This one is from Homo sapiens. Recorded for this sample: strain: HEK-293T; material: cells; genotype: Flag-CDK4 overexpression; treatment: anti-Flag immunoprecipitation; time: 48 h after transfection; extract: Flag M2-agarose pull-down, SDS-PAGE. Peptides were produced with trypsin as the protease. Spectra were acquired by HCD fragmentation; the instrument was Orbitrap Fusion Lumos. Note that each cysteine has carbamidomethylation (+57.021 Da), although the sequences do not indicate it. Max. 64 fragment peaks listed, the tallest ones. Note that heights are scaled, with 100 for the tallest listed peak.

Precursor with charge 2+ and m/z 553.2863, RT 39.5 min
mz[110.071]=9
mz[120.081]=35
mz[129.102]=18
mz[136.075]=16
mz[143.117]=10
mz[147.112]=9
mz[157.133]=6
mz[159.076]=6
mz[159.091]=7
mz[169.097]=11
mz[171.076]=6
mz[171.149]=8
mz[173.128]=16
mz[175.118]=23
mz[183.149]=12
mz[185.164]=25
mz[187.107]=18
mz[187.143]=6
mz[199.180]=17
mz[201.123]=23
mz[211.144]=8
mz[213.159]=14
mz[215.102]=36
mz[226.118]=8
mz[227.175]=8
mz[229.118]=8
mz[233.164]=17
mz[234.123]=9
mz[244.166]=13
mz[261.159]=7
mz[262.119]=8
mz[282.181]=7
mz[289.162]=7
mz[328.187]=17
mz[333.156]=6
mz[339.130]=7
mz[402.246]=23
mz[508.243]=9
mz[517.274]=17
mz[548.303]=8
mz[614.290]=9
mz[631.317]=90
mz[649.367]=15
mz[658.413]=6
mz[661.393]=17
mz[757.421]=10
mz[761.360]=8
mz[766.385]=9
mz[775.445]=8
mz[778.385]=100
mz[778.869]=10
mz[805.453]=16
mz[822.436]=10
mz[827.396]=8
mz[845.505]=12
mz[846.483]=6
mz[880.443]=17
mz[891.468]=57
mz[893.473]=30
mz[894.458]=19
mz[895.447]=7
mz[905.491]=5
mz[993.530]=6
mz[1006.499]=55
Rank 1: VDLFNDLNR
ID confidence: 0.99
Chemical formula: C48H76N14O16; Precursor mass error: +1.5 ppm; Share of listed intensity explained: 54%; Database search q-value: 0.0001; Taxon: Homo sapiens; Measured neutral mass: 1104.558 Da; Order not shown by the fragments: none
Fragment ions: 120.081 is imm(F), 175.118 is y1, 187.107 is a2, 201.123 is internal DL-CO, 215.102 is b2, 229.118 is internal DL, 233.164 is internal LF-CO, 234.123 is internal FN-CO, 261.159 is internal LF, 262.119 is internal FN, 289.162 is y2, 328.187 is b3, 402.246 is y3, 517.274 is y4, 614.290 is y5-NH3, 631.317 is y5, 761.360 is y6-NH3, 778.385 is y6, 891.468 is y7, 1006.499 is y8